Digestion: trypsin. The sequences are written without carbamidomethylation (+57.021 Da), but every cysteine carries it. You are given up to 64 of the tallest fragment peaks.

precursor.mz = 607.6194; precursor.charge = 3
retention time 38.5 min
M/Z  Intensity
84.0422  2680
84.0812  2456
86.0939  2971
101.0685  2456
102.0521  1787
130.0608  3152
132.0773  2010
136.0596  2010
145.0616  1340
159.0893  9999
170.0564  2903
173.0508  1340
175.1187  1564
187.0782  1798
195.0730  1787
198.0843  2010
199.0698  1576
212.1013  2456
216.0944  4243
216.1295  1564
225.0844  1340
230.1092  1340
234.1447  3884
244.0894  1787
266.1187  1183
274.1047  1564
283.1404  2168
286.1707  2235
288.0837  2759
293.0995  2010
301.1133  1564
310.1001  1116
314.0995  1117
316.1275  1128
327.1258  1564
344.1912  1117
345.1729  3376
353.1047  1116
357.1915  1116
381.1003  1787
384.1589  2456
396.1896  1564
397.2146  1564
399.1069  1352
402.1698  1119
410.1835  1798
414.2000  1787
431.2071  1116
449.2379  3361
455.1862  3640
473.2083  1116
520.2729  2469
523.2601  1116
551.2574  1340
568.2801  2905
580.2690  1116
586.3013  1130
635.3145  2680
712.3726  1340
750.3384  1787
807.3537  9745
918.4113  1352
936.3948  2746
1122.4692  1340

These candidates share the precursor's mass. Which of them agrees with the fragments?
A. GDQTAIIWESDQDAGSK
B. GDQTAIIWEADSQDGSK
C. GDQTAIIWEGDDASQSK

Choose C, GDQTAIIWEGDDASQSK. b and y ions with a match: 9 for A, 9 for B and 13 for C.

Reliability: 99%
Peak assignments: immonium E-H2O (84.0422), immonium K-NH3 (84.0812), immonium L/I (86.0939), immonium Q (101.0685), a2 (145.0616), immonium W (159.0893), b2 (173.0508), y2-H2O (216.1295), y2 (234.1447), int. DQ (244.0894), int. DAS (274.1047), int. GDD (288.0837), b3 (301.1133), int. WE (316.1275), y3-H2O (344.1912), y3-NH3 (345.1729), b4-H2O (384.1589), b4 (402.1698), y4 (449.2379), b5-H2O (455.1862), b5 (473.2083), y5 (520.2729), b6-H2O (568.2801), b6 (586.3013), y6 (635.3145), y7 (750.3384), y8 (807.3537), y9-H2O (918.4113), y9 (936.3948), y10 (1122.4692)